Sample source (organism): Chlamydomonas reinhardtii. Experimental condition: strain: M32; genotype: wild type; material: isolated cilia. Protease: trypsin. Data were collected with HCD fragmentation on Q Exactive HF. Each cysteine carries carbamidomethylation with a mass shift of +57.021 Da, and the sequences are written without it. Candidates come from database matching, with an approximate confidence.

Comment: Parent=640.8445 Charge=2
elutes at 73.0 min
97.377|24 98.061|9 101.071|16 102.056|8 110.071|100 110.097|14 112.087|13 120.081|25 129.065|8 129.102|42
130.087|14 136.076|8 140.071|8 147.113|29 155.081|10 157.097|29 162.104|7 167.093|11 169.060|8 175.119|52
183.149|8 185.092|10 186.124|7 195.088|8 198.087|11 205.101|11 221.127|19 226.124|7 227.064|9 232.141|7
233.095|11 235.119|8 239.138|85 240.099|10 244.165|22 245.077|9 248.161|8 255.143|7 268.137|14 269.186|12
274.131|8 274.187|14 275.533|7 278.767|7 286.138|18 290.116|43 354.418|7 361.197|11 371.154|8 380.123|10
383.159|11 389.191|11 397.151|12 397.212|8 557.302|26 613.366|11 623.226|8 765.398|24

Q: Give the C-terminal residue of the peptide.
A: Residue: arginine (R).

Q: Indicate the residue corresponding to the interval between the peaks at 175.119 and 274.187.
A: The step is 99.068; valine (V) has residue mass 99.068 and matches it.

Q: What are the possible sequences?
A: TMGLIAHPGEVR 99%

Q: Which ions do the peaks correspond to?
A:
110.07  imm. H
175.12  y1
290.12  b3
557.30  y5
765.40  y7
286.14  int GEV
274.19  y2
112.09  imm. R-NH3
205.10  a2
233.10  b2
102.06  imm. E

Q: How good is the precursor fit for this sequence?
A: Compared with the calculated m/z (640.8426), the error amounts to +2.9 ppm.

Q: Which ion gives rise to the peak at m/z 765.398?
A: m/z 765.398 is y7: the last 7 residues (AHPGEVR), charge 1+.

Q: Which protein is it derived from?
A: Cilia- and flagella-associated protein 251 (CHLRE_03g185650v5, A0A2K3DY12), residues 663 to 674.